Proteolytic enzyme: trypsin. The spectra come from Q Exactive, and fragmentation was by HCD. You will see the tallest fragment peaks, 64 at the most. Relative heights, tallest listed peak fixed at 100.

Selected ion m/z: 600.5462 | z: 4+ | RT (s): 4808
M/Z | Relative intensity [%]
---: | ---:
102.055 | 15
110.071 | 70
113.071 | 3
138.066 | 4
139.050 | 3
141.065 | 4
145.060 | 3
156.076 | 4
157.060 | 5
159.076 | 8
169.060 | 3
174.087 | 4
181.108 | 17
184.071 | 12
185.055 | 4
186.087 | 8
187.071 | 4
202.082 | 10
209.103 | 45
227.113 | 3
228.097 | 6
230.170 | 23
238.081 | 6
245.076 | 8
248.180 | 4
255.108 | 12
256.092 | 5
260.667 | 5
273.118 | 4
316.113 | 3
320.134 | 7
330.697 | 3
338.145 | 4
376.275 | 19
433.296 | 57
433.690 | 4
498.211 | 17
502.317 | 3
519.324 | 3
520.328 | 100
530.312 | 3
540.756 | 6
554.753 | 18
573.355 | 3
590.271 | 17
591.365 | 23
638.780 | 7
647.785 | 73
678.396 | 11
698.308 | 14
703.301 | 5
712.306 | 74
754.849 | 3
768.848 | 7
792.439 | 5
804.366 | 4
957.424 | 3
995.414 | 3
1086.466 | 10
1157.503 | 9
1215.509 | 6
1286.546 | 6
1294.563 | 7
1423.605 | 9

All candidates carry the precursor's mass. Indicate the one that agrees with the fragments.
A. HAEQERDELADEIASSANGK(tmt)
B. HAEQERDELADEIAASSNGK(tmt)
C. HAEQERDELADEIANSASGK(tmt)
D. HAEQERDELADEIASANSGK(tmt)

Option: C; peptide: HAEQERDELADEIANSASGK(tmt). Count the b and y ions that match: 16 for A, 16 for B, 20 for C and 18 for D.

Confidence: firm
Matched peaks:
mz,ion
102.055,immonium E
110.071,immonium H
141.065,int SA-18
145.060,int SG
159.076,int SA
174.087,int NS-28
181.108,a(2)
184.071,int NS-18
186.087,int AN
187.071,int AD
202.082,int NS
209.103,b(2)
230.170,intact tag
245.076,int DE
255.108,int ANS-18
260.667,y(3)(2+)
273.118,int ANS
316.113,int ADE
320.134,b(3)-18
330.697,y(5)-18(2+)
338.145,b(3)
376.275,y(1)
433.296,y(2)
433.690,b(7)(2+)
498.211,b(8)(2+)
502.317,y(3)-18
520.328,y(3)
554.753,b(9)(2+)
573.355,y(4)-18
590.271,b(10)(2+)
591.365,y(4)
638.780,b(11)-18(2+)
647.785,b(11)(2+)
678.396,y(5)
703.301,b(12)-18(2+)
712.306,b(12)(2+)
768.848,b(13)(2+)
792.439,y(6)
804.366,b(14)(2+)
995.414,b(8)
1294.563,b(11)
1423.605,b(12)